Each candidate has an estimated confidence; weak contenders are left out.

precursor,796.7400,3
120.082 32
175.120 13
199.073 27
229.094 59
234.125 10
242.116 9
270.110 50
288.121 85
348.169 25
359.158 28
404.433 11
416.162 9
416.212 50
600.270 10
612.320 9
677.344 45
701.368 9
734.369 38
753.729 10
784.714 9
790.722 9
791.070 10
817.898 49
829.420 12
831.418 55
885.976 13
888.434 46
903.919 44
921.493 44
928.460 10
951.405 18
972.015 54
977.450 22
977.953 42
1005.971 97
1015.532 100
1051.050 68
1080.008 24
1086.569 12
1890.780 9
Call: [Acetyl]-SSAASTALERPSFLSQTGHGVSR
Assignment confidence: 90%
Alternatives: none close
Monoisotopic mass: 2387.1829 Da; Matched intensity: 45%; Backbone bonds with an ion: 10 of 22; Protein match: F-BAR domain only protein 1 (FCHO1, O14526); Protein's organism: Homo sapiens; Observed mass: 2387.198 Da
Assigned peaks: 1015.532 -> y19²⁺, 288.121 -> b3, 1051.050 -> y20²⁺, 972.015 -> y18²⁺, 270.110 -> b3-H2O, 921.493 -> y17²⁺, 120.082 -> Imm-F, 359.158 -> b4, 199.073 -> b2-H2O, 175.120 -> y1, 885.976 -> y16²⁺, 1086.569 -> y21²⁺, 600.270 -> b7-H2O, 753.729 -> y22³⁺, 928.460 -> y9, 791.070 -> prec-NH3³⁺, 612.320 -> y6

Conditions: Organism of origin: Homo sapiens. Fragmentation was done with HCD.